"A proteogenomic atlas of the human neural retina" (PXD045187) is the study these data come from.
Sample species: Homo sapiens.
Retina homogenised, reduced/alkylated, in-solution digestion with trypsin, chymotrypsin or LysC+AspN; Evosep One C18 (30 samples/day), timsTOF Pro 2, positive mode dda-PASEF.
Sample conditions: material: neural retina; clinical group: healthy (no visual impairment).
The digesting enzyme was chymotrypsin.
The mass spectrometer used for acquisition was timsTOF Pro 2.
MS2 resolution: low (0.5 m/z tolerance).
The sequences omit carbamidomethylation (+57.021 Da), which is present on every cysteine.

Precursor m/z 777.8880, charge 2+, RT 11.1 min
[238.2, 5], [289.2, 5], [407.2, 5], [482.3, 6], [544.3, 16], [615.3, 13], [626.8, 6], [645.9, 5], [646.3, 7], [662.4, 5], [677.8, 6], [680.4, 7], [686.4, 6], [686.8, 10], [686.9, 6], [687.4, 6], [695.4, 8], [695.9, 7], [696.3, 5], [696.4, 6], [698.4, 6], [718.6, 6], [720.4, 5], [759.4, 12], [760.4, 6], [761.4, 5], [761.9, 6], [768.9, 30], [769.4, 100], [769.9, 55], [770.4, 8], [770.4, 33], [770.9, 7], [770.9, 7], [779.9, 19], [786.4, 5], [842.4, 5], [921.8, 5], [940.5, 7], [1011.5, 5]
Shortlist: {"QSEKAAGSVSKSTQF": "90%"}
Modifications: none | Calculated mass: 1553.7686 Da | Share of listed intensity explained: 23% | Bonds covered: 5 of 14 | From protein: Mitochondrial fission 1 protein (FIS1, Q9Y3D6) | Organism: Homo sapiens | Order not shown by the fragments: Q1-A5, G7-S8, V9-K11, S12-Q14
Explained peaks: y4 482.3; y9 940.5; y10 1011.5; b5 544.3; b6 615.3; b8 759.4; b14^2 695.4; y6-NH3 680.4; prec-H2O^2 768.9; b8 iso1 760.4